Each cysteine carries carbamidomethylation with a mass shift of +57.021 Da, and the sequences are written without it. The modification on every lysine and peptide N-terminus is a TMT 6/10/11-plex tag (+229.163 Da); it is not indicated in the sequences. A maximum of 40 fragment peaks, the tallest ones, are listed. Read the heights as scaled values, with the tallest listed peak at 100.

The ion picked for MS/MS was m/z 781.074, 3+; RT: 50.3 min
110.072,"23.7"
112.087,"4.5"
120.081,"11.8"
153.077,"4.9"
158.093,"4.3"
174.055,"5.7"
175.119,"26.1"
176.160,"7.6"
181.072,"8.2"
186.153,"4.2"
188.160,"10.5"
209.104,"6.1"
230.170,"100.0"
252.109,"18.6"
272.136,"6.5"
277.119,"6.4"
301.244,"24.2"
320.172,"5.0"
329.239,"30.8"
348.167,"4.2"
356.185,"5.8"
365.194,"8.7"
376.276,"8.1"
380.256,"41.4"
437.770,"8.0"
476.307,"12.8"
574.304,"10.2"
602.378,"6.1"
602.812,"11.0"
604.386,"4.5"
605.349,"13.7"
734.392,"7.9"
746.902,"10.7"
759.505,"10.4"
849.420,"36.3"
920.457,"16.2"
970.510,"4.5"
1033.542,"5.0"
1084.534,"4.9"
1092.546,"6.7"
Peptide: VFEEDALSW(+31.99)EDKLNR
Reliability: 0.85
Modifications: dioxidation on W9; Theoretical neutral mass: 2340.2003 Da; Backbone bonds with an ion: 10 of 14; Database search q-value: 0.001; Protein: Cytoplasmic dynein 1 heavy chain 1 (Dync1h1, Q9JHU4); Order not shown by the fragments: S8-E10, K12-N14
Annotation: 230.170 = intact tag, 380.256 = y4^2, 849.420 = b5, 329.239 = b1, 175.119 = y1, 301.244 = a1, 920.457 = b6, 605.349 = b3, 476.307 = b2, 120.081 = F immonium, 602.812 = y7-NH3^2, 746.902 = y10^2, 759.505 = y4, 437.770 = y5^2, 734.392 = b4, 272.136 = y2-NH3, 277.119 = int. FE, 1033.542 = b7, 112.087 = R-NH3 immonium, 158.093 = y1-NH3

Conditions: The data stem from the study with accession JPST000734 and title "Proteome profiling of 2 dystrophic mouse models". Sample from Mus musculus. Sample details: strain: C57BL/6 background; material: tibialis anterior muscle; health: mixed: healthy and Duchenne muscular dystrophy models; time: 80 weeks of age; multiplexed genotypes: wild type, mdx, mdx52 (3 mice each); fraction: IEF fraction 29. Proteins were subjected to digestion with trypsin. Measured on Q Exactive (HCD).